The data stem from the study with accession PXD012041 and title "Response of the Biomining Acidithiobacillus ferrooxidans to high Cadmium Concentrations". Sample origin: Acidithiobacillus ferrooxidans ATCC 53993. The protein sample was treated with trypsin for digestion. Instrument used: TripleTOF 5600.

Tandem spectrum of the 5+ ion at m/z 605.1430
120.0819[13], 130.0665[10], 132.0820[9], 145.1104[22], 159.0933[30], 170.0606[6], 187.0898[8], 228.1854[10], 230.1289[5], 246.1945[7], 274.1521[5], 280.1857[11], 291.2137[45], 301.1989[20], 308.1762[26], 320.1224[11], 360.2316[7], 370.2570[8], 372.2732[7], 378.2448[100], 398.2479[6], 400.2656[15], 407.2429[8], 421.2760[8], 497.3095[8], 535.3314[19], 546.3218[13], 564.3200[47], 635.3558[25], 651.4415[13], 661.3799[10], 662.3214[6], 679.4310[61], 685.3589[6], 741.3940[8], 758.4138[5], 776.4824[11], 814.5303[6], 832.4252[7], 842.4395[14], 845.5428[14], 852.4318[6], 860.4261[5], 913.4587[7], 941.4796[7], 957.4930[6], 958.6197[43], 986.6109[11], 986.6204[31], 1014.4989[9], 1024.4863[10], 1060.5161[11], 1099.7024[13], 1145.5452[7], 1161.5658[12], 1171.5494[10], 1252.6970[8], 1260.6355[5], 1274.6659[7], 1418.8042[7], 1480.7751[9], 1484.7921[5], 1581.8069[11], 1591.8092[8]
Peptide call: [+144.1021]-YVK[+144.1021]PPLIFGDVSRPTPMTVAWSK[+144.1021] - 0.99
Modifications: an iTRAQ 4-plex tag on the N-terminus, an iTRAQ 4-plex tag on K3 and an iTRAQ 4-plex tag on K23; Formula: C134[13C]9H225N32[15N]3O34S; Calculated monoisotopic mass: 3020.6887 Da; Matched intensity: 57%; Protein: 5-methyltetrahydropteroyltriglutamate--homocysteine methyltransferase (metE, B5ELU7); Protein's organism: Acidithiobacillus ferrooxidans; Order taken from the database: P5-L6, F8-D10, V11-V19
Ion assignments: immonium F (120.0819) | immonium W (159.0933) | y3-NH3 2+ (274.1521) | y1 (291.2137) | b1 (308.1762) | int FGD (320.1224) | y2-H2O (360.2316) | int K[+144.1021]P (370.2570) | y2 (378.2448) | b2 (407.2429) | int PPLI (421.2760) | y3-H2O (546.3218) | y3 (564.3200) | y4 (635.3558) | a3 (651.4415) | b3 (679.4310) | b4 (776.4824) | a6 (958.6197) | b6 (986.6204) | b7 (1099.7024) | b10 (1418.8042)